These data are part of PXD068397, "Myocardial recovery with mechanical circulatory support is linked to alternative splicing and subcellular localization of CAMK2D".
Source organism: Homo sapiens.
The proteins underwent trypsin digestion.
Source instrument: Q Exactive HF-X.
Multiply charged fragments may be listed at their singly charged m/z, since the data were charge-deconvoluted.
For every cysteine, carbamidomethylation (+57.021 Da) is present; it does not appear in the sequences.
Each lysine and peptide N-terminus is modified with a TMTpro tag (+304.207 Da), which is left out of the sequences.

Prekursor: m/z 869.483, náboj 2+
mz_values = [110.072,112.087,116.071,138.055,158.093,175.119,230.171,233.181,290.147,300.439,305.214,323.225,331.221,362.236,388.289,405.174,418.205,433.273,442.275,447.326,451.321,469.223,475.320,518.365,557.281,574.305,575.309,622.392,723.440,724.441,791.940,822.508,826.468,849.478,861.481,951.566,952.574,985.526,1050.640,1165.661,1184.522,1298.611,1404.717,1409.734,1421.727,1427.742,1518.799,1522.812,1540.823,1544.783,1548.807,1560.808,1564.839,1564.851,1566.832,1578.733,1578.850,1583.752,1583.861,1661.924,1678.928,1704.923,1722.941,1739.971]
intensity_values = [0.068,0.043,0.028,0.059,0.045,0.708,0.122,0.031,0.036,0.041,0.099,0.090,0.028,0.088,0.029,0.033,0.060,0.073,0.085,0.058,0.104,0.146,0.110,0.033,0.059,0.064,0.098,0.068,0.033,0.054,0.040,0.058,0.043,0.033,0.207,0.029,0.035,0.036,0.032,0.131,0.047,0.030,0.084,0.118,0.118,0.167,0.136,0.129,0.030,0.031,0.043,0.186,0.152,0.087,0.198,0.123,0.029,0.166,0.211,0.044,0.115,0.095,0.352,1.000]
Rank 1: GIFTVQVDENRR (high, 99%)
Modifications: only the fixed ones
Matched intensity: 21%
Bonds covered: 8 of 11
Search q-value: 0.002
Protein: Laminin subunit alpha-2 (LAMA2, P24043)
Protein positions: 2633-2644
Organism: Homo sapiens
Stretches of unproven order: Q6-D8, E9-N10
Peak annotations: [(175.119, "y1+"), (475.320, "b2+"), (305.214, "intact tag"), (362.236, "b1+"), (622.392, "b3+"), (574.305, "y4+"), (557.281, "y4-NH3+"), (822.508, "b5+"), (447.326, "a2+"), (158.093, "y1-NH3+"), (112.087, "immonium R-NH3"), (723.440, "b4+"), (331.221, "y2+")]